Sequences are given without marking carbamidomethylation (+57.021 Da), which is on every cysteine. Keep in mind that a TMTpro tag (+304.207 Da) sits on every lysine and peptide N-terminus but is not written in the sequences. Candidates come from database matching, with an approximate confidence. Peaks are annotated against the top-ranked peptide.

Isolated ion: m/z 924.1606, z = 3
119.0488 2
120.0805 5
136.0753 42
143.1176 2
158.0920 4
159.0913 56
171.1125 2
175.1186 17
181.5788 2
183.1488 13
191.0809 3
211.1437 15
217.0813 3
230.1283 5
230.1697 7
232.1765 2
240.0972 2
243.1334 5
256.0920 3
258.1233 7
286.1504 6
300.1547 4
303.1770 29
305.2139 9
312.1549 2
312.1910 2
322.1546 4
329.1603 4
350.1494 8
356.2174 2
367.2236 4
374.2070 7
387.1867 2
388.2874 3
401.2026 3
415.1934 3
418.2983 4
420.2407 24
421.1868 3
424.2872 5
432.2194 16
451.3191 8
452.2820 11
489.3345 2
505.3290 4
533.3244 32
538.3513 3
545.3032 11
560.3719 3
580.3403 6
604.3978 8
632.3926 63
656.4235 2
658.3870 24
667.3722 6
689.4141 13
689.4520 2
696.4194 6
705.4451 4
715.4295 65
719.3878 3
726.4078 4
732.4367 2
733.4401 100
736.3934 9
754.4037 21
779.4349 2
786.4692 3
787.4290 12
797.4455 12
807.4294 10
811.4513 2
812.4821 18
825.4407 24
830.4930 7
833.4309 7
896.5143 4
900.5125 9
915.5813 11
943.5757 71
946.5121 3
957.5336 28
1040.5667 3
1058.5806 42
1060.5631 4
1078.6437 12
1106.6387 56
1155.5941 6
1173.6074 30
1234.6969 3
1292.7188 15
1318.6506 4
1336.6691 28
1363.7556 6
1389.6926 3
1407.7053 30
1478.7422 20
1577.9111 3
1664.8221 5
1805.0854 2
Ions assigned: y1 at 175.12; y2 at 303.18; y3 at 432.22; y4 at 545.30; y5 at 658.39; y6 at 787.43; y7 at 900.51; y8 at 957.53; y9 at 1058.58; y10 at 1173.61; y11 at 1336.67; y12 at 1407.71; y13 at 1478.74; y14 at 1664.82; b1 at 420.24; b2 at 533.32; b3 at 632.39; b4 at 733.44; b5 at 830.49; b6 at 943.58; b7 at 1106.64; b8 at 1292.72; b9 at 1363.76; y1-NH3 at 158.09; y2-NH3 at 286.15; y3-NH3 at 415.19; y9-H2O at 1040.57; y10-H2O at 1155.59; y11-H2O at 1318.65; y12-H2O at 1389.69; b4-H2O at 715.43; b5-H2O at 812.48; a2 at 505.33; a3 at 604.40; a4 at 705.45; a6 at 915.58; a7 at 1078.64; int GL-CO at 143.12; int GL at 171.11; int PL-CO at 183.15; int PL at 211.14; int DT at 217.08; int WA-CO at 230.13; int LE at 243.13; int WA at 258.12; int GLE at 300.15; int TPL at 312.19; int YW-CO at 322.15; int WAA at 329.16; int YW at 350.15; int LEL at 356.22; int PLY at 374.21; int DTGL at 387.19; int TGLE at 401.20; int YWA at 421.19; imm(Y) at 136.08; imm(W) at 159.09; whole tag at 305.21
Hits:
#1 DLVTPLYWAAYDTGLELLEQR, confident
Mods: only the fixed ones | Error: +1.8 ppm | Matched intensity: 82% | Cleavages seen: 20 of 20 | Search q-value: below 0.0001 | Protein match: Prolyl 3-hydroxylase 3 (P3h3, Q8CG70) | Location: 208-228 | Taxon: Mus musculus | Residues whose order the peaks leave open: none

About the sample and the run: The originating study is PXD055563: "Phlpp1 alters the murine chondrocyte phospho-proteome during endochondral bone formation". Sampled organism(s): Mus musculus. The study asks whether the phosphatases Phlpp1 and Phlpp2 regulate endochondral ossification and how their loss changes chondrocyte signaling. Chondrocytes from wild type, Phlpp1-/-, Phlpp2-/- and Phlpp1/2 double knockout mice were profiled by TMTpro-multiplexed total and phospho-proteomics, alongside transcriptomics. Peptides were produced with trypsin as the protease. Tandem mass spectra were obtained on Orbitrap Fusion Lumos.